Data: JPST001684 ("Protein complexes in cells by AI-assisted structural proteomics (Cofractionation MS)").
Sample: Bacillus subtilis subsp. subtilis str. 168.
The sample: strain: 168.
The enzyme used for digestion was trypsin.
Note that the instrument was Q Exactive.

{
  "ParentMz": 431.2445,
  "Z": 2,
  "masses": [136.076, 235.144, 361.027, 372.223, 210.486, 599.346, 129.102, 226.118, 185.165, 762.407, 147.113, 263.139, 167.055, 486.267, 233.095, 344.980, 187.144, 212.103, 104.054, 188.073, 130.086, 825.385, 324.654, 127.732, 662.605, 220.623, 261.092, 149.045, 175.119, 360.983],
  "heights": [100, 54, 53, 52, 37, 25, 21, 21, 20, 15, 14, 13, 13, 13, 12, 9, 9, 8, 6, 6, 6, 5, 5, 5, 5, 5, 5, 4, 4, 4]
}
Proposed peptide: VYINPQK
Estimated confidence: secure, 99%
Competing matches: none found
Calculated monoisotopic mass: 860.4756 Da
Precursor error: -1.3 ppm
Share of listed intensity explained: 62%
Bonds covered: 5 of 6
Protein's organism: Bacillus subtilis
Measured neutral mass: 860.474 Da
Cleavage: one end was not made by the enzyme
Identified fragments: 129.102 y1-H2O; 130.086 y1-NH3; 136.076 imm(Y); 147.113 y1; 212.103 int(NP); 226.118 int(PQ); 235.144 a2; 263.139 b2; 372.223 y3; 486.267 y4; 599.346 y5; 762.407 y6